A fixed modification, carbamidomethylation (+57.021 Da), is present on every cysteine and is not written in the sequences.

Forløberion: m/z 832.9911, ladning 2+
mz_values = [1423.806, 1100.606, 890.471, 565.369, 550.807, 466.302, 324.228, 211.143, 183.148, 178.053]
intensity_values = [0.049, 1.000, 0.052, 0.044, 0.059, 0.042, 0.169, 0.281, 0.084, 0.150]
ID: VAAPLLPLTTEVVWR
Estimated probability: 0.60
Peak identities:
183.148	internal PL-CO
211.143	internal PL
324.228	internal PLL
550.807	y9++
565.369	b6
890.471	y7
1100.606	y9

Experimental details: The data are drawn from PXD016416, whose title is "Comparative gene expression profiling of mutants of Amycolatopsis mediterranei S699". The sample was taken from Amycolatopsis mediterranei S699. The digest was prepared with trypsin. Source instrument: Q Exactive.